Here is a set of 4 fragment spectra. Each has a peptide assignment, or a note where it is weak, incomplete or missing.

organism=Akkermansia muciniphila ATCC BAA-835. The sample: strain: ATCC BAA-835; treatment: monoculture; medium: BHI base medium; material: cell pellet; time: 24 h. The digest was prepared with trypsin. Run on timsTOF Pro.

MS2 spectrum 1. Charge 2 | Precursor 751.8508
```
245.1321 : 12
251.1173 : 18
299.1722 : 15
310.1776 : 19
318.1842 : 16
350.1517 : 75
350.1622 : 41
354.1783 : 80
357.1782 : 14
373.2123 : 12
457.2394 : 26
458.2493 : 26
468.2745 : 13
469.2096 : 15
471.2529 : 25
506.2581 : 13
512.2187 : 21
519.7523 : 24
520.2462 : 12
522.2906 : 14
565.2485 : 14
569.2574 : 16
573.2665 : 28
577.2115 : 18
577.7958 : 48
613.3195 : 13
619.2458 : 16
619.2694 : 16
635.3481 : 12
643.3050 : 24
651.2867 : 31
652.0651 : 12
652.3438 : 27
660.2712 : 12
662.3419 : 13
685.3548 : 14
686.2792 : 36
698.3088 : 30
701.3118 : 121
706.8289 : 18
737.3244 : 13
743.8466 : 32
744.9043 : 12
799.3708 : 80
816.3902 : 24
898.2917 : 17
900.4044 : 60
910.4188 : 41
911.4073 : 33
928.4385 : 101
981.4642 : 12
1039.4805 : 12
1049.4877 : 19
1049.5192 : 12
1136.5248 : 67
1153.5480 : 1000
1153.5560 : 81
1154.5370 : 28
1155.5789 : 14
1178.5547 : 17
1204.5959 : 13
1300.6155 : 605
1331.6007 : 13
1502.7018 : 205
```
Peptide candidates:
1. AMFPQQVEDFYK	99%
Error: -2.7 ppm
Bond coverage: 6 of 11
Protein: Methylmalonyl-CoA carboxytransferase (Amuc_2034, B2UP73)
Precursor neutral mass: 1501.687 Da
Ion assignments:
y2 310.1776
b3 350.1517
internal PQQ 354.1783
internal QVE 357.1782
y3 457.2394
y5 701.3118
y7-17 911.4073
y7 928.4385
y9-17 1136.5248
y9 1153.5560
y10 1300.6155
precursor 1502.7018

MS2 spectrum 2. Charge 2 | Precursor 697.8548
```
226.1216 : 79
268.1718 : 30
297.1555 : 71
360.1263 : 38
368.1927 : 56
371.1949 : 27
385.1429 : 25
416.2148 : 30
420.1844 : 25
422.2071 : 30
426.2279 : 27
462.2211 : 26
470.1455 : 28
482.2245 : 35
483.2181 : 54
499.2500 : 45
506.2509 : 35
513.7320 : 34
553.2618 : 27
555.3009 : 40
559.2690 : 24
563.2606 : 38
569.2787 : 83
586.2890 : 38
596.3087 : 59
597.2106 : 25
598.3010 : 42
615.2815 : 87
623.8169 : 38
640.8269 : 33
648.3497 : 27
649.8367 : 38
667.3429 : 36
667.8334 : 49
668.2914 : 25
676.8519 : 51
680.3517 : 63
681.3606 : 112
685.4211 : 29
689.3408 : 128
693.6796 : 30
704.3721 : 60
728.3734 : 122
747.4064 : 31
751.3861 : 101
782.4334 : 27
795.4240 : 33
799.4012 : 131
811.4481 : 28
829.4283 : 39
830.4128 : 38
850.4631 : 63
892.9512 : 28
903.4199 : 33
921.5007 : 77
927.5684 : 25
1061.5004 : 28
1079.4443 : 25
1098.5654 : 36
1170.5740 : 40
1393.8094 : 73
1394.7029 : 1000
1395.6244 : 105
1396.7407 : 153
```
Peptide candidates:
1. PQAADIALGYYGR	99%
Error: -2.8 ppm
Bond coverage: 7 of 12
Protein: Methylmalonyl-CoA carboxytransferase (Amuc_2034, B2UP73)
Precursor neutral mass: 1393.695 Da
Ion assignments:
b2 226.1216
b3 297.1555
b4 368.1927
internal AADI 371.1949
b5 483.2181
b6 596.3087
y5 615.2815
y12-17^2 640.8269
b7 667.3429
precursor-17^2 689.3408
y6 728.3734
y7 799.4012
y10 1098.5654
precursor 1394.7029

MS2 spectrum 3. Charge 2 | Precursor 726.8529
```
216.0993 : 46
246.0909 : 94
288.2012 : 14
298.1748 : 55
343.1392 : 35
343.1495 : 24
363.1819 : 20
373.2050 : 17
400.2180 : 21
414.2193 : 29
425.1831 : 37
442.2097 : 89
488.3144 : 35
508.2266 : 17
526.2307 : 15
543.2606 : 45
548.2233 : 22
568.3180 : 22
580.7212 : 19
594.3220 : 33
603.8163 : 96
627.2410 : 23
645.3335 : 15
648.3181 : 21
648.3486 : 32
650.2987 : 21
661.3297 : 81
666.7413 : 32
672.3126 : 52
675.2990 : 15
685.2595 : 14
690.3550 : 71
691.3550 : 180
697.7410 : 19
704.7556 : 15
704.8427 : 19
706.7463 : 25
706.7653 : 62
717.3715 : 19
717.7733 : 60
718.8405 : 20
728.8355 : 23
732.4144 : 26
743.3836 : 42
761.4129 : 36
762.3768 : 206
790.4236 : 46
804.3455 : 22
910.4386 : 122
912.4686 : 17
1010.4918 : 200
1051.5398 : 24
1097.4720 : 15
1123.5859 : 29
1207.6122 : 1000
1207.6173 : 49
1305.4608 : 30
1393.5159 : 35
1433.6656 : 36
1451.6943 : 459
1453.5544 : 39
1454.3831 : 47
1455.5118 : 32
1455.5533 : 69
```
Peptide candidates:
1. MNPVTFN(+0.98)C(+57.02)TVLR	80%
Precursor neutral mass: 1451.691 Da
Ion assignments:
b2 246.0909
y2 288.2012
internal PVT 298.1748
b3 343.1392
b4-17 425.1831
b4 442.2097
y4 488.3144
b5-17 526.2307
b5 543.2606
y5 648.3486
y11^2 661.3297
b6-18 672.3126
y7 910.4386
y10 1207.6122

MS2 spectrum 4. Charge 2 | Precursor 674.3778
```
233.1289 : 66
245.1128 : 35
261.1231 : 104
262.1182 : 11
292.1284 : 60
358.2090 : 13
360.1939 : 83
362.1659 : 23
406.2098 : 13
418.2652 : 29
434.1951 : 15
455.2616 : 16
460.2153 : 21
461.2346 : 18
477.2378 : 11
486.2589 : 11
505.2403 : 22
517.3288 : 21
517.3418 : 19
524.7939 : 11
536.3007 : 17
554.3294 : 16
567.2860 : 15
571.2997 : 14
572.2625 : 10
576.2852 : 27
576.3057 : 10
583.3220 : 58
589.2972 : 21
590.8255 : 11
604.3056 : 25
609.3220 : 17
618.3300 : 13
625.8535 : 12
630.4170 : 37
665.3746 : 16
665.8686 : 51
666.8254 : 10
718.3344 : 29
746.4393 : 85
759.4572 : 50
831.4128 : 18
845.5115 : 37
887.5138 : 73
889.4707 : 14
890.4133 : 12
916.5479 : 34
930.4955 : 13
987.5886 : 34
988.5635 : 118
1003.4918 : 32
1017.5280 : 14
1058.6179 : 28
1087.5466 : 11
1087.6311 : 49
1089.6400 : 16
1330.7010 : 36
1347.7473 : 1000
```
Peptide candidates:
1. PYVTQELVSALK	99%
Error: -2.6 ppm
Bond coverage: 9 of 11
Protein: Methylmalonyl-CoA carboxytransferase (Amuc_2034, B2UP73)
Precursor neutral mass: 1346.741 Da
Ion assignments:
a2 233.1289
b2 261.1231
b3 360.1939
y4 418.2652
b4 461.2346
y5 517.3288
b5-17 572.2625
b5 589.2972
y11^2 625.8535
y6 630.4170
precursor-18^2 665.3746
precursor-17^2 665.8686
b6 718.3344
y7 759.4572
b7 831.4128
y8 887.5138
b8 930.4955
y9 988.5635
b9 1017.5280
y10 1087.6311
precursor 1347.7473